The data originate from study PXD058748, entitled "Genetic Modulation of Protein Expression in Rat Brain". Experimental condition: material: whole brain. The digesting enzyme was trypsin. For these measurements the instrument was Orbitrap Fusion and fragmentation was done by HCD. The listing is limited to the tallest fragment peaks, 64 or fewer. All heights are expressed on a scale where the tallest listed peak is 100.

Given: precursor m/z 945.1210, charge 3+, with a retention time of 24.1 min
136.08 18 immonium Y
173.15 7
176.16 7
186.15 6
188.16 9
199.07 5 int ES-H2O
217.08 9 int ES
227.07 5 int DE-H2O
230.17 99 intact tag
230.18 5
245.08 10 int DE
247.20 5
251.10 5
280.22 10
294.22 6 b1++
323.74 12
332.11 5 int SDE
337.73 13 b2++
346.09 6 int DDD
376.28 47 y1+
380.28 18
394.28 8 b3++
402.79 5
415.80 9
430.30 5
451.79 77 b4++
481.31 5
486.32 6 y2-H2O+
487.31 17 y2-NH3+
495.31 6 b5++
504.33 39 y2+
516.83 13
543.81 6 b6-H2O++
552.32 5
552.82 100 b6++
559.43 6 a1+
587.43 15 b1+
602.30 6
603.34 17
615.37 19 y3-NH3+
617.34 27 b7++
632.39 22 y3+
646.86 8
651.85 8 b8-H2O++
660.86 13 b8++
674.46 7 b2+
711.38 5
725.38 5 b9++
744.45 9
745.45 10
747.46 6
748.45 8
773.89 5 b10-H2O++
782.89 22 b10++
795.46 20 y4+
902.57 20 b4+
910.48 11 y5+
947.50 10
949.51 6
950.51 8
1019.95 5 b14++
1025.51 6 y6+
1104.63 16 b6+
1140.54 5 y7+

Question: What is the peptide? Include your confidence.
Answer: (tmt)-K(tmt)SLDSDESEDEDDDYQQK(tmt)
Match confidence: high

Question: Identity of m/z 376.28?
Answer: m/z 376.28: y1+, the last residue (K), charge 1+.

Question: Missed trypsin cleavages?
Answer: 1, on the C-terminal side of K1.

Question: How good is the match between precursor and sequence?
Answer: The theoretical m/z is 945.1204, which gives an error of +0.6 ppm.

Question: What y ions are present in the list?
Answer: y1, y2, y3, y4, y5, y6 and y7.